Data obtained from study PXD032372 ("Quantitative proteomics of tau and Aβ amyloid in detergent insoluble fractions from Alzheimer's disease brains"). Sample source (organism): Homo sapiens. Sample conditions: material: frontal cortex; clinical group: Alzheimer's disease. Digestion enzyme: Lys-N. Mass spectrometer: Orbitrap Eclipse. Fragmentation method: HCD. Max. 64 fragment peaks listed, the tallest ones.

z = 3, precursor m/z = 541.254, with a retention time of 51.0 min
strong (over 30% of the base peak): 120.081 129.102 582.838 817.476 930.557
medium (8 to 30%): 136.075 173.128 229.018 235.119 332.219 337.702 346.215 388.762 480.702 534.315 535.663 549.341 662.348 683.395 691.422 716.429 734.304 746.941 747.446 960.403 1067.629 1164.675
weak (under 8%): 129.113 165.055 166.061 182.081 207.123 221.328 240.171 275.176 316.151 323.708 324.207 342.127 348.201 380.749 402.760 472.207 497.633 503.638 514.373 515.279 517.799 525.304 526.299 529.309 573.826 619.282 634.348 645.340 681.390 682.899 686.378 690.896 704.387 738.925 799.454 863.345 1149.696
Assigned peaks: 472.207 y3; 619.282 y4; 734.304 y5; 863.345 y6; 960.403 y7; 480.702 y7++; 515.279 b5; 662.348 b6; 120.081 F immonium; 129.113 R immonium
Suggested sequence: KSLDAFPEDFC(cam)RH
Confidence: very likely
Modifications: carbamidomethylation on C11
Calculated monoisotopic mass: 1620.7355 Da
Intensity explained: 14%
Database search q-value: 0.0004
Taxon: Homo sapiens
Observed mass: 1620.740 Da
Looks chimeric with: KKSIPHITSDRLLI/3 at m/z 541.00, with 514.373 y4; 691.422 b6; 716.429 y6; 817.476 y7; 930.557 y8; 1164.675 y10